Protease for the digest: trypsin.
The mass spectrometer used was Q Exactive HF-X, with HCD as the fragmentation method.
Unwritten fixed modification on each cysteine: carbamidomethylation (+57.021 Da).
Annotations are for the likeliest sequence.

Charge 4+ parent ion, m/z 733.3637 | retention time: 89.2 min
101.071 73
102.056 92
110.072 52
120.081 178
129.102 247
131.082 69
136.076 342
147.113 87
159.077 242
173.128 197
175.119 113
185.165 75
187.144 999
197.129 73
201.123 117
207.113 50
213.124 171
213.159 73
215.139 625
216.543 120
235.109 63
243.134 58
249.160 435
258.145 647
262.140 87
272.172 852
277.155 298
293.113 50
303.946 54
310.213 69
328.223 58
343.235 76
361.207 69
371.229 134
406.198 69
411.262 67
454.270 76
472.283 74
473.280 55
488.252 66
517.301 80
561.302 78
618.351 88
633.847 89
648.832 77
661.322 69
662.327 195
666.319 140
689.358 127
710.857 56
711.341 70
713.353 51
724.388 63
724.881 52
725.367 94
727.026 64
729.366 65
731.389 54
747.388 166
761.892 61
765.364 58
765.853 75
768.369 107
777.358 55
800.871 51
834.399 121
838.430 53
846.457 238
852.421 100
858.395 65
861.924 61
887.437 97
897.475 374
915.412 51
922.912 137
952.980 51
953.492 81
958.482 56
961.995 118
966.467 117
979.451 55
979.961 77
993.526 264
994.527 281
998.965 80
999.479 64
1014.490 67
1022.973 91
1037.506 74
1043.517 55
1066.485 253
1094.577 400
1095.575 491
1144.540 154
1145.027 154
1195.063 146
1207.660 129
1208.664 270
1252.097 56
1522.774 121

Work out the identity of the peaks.
187.144 a2; 215.139 b2; 1066.485 y18++; 129.102 y1-H2O; 120.081 Imm-F; 1144.540 y20++; 1195.063 y21++; 922.912 y15++; 102.056 Imm-E; 1022.973 y17++; 147.113 y1; 979.961 y16++ M+1; 197.129 b2-H2O; 101.071 Imm-Q; 310.213 b3-H2O; 411.262 b4-H2O; 858.395 y14++; 328.223 b3; 979.451 y16++; 1043.517 b20-NH3++; 800.871 y13++; 915.412 y7; 713.353 y5

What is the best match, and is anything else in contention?
* TILTLTGVSSLEDVKSNQESDCMFKK, probability 90%
Probable second peptide in the scan: SAVITFVETGVVDK (2+, m/z 732.90): 159.077 b2; 258.145 b3; 262.140 y2; 361.207 y3; 371.229 b4; 517.301 y5; 618.351 y6; 747.388 y7; 846.457 y8; 993.526 y9; 1094.577 y10; 1207.660 y11